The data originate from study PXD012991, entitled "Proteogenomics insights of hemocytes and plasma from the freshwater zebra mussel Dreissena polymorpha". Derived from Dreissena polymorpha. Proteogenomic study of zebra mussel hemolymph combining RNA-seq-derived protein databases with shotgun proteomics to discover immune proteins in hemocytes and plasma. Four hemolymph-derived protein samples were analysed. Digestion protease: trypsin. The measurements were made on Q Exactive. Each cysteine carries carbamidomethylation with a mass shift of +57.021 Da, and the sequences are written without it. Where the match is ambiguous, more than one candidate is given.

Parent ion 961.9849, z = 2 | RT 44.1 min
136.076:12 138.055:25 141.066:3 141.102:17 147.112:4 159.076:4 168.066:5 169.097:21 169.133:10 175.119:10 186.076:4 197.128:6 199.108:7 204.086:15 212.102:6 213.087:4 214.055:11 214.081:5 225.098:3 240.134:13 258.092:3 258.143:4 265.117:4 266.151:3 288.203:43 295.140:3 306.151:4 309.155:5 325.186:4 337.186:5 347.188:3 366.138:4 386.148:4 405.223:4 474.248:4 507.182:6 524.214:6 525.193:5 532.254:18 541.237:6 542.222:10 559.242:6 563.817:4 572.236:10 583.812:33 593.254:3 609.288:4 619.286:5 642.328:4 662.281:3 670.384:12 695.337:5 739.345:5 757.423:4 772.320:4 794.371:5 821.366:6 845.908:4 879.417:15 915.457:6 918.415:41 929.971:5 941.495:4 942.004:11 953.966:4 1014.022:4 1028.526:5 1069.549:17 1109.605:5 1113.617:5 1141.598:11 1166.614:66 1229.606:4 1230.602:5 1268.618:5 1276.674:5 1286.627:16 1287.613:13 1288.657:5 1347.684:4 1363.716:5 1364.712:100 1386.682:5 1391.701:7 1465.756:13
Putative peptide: GTGNQTPTPPSQSPAVDLR (firm)
Mods: none | Calculated mass: 1921.9494 Da | Mass error: +3.1 ppm | Matched intensity: 46% | Source protein: Dynactin subunit 1 (DPMN_098470, A0A9D4LD31) | Residues: 224-242
Ion assignments: 141.066 b2-H2O+; 141.102 int(PA-CO); 159.076 b2+; 169.097 int(PA); 175.119 y1+; 199.108 int(TP); 288.203 y2+; 541.237 b6-H2O+; 542.222 b6-NH3+; 559.242 b6+; 583.812 y11++; 670.384 y6+; 739.345 b8-H2O+; 757.423 y7+; 845.908 y16-NH3++; 1069.549 y10+; 1166.614 y11+; 1347.684 y13-NH3+; 1364.712 y13+; 1465.756 y14+